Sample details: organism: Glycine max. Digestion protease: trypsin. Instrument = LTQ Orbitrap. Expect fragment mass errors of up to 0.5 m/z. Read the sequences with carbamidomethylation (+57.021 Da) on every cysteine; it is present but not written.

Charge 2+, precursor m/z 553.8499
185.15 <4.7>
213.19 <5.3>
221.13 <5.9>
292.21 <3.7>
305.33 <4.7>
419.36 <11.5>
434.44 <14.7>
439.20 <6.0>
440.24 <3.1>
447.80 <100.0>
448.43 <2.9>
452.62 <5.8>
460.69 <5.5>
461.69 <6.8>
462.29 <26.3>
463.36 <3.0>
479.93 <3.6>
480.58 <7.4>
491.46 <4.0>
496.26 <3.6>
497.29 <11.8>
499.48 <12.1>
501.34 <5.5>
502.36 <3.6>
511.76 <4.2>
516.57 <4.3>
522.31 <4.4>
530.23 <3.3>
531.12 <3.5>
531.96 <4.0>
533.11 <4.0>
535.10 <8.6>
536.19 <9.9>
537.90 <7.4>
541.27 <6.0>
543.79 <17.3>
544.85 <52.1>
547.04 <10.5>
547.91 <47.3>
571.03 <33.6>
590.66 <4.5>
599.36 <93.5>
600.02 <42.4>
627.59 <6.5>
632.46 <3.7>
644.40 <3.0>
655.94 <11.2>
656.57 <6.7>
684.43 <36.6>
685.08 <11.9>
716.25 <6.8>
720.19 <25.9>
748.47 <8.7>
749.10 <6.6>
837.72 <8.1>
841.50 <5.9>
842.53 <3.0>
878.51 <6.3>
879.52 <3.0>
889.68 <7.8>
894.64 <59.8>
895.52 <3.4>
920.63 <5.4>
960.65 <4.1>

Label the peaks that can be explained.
{"y5+": 499.48, "y6+": 627.59, "y8+": 837.72, "y8++": 419.36, "y9+": 894.64, "y9++": 447.80, "y10++": 497.29, "b2+": 213.19, "b5+": 480.58, "b9+": 889.68, "b10+": 960.65, "b5-H2O+": 462.29, "prec-H2O++": 544.85, "b5-H2O+ M+1": 463.36, "y9+ M+1": 895.52}

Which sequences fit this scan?
  LVGPIQPAIAK	firm

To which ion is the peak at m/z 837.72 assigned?
m/z 837.72 is identified as y8+, representing the last 8 residues (PIQPAIAK), charge 1+.

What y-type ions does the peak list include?
y5, y6, y8, y9 and y10.

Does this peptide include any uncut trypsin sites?
Count: 0.